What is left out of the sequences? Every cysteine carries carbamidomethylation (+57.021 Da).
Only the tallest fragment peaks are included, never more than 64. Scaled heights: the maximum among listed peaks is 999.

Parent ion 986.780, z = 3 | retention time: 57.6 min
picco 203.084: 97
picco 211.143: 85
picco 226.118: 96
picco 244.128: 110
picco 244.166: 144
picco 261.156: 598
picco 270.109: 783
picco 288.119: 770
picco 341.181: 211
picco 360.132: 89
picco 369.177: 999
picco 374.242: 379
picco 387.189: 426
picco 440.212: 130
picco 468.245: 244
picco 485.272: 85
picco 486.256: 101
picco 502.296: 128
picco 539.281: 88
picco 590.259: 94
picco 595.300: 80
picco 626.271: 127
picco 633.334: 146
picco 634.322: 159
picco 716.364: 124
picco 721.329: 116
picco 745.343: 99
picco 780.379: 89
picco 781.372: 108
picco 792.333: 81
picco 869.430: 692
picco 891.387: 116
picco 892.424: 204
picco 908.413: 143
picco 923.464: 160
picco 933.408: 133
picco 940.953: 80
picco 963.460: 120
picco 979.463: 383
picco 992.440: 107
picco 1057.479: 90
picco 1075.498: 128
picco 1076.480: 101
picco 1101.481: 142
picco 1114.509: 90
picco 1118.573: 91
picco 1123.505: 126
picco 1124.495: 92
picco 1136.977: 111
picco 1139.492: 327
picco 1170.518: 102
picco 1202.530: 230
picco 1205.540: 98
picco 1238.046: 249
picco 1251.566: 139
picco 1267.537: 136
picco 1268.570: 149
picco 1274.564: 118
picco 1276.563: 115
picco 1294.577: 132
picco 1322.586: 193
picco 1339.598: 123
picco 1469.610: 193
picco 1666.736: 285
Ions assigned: 244.128: y(2)-NH3; 261.156: y(2); 270.109: b(3)-H2O; 288.119: b(3); 341.181: int. KDP; 360.132: int. AQC; 369.177: b(4)-H2O; 374.242: y(3); 387.189: b(4); 468.245: b(5)-H2O; 485.272: y(4)-NH3; 486.256: b(5); 502.296: y(4); 539.281: b(6)-H2O; 633.334: y(5); 745.343: b(15) 2+; 892.424: y(7); 963.460: y(8); 1123.505: y(9); 1251.566: y(10); 1276.563: b(13)-NH3; 1322.586: y(11); 1469.610: y(12)
Proposed peptide: GETVVAM[+15.9949]ASMGKDPVM[+15.9949]AQCAQMMQLNK
Probability: 50%
Competing matches: GETVVAMASM[+15.9949]GKDPVM[+15.9949]AQCAQMMQLNK [40%]
Positional isomers that this scan does not fully resolve.
Measured neutral mass: 2957.318 Da

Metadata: Sample: Sordaria macrospora. Recorded for this sample: strain: R19027 (wild type); genotype: wild type; genome: PRJNA391581; material: mycelium; time: 7 days; medium: BMM liquid medium; method: trypsin digestion, pH 8. Proteolytic enzyme: trypsin.